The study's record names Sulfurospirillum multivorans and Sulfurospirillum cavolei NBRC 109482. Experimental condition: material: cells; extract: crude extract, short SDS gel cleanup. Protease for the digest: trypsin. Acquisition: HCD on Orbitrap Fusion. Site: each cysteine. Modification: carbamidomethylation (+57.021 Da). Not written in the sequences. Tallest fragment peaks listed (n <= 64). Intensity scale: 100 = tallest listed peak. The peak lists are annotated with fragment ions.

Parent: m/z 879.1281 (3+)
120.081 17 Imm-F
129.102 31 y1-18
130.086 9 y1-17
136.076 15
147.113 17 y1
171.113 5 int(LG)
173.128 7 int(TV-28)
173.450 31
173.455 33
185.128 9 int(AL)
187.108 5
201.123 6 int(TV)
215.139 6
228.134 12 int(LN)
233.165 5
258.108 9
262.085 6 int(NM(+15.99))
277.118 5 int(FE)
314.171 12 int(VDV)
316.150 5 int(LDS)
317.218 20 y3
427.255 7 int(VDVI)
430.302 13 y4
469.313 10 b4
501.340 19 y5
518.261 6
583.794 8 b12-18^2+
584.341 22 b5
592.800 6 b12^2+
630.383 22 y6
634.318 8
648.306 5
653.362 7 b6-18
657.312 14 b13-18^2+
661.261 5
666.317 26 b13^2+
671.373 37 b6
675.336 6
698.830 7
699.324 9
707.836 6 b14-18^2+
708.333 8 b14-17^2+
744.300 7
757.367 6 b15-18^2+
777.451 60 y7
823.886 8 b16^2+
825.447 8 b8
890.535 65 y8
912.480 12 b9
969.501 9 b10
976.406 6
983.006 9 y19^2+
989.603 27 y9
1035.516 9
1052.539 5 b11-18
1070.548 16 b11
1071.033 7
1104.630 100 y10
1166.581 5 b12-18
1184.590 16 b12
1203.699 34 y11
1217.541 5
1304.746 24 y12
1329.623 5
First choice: KLNLDSPGSGTNM(+15.99)TVDVIFEALGIK (confident)
Chemical formula: C115H191N29O39S
Calculated mass: 2634.3575 Da
Intensity explained: 80%
Bonds covered: 19 of 24
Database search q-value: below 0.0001
From protein: TRAP transporter solute receptor, TAXI family (SMUL_0406, A0AA86DX76)
Protein's organism: Sulfurospirillum multivorans
Stretches of unproven order: K1-L4, P7-G8, G23-I24